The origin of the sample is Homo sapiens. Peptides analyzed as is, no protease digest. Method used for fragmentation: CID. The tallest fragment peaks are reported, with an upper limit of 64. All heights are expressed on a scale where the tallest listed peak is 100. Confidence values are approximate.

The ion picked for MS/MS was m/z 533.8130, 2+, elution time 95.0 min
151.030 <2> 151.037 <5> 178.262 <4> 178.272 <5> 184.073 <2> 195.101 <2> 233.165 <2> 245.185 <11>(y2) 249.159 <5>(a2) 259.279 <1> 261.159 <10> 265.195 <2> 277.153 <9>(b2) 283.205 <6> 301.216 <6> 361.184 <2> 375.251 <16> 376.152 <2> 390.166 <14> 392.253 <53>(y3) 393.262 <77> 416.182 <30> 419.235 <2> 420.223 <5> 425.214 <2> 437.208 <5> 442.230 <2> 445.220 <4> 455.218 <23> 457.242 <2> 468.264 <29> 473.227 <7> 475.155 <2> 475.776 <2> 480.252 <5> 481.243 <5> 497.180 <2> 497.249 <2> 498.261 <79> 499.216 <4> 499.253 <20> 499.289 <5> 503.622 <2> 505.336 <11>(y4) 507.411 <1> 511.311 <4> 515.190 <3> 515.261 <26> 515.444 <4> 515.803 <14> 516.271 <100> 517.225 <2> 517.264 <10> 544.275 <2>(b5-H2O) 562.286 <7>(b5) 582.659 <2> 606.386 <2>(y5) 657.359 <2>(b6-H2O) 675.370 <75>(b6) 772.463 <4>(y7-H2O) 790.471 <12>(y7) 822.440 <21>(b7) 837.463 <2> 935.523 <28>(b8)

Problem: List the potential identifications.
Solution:
1. LYPSTLFLL [99%]

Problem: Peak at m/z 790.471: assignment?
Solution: Ion: y7. m/z: 790.471. Corresponds to the last 7 residues (PSTLFLL), charge 1+.

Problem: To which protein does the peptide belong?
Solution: Serine/threonine-protein phosphatase 2B catalytic subunit beta isoform (PPP3CB, P16298), residues 148 to 156.

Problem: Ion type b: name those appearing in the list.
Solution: b2, b5, b6, b7 and b8.

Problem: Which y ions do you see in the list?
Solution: y2, y3, y4, y5 and y7.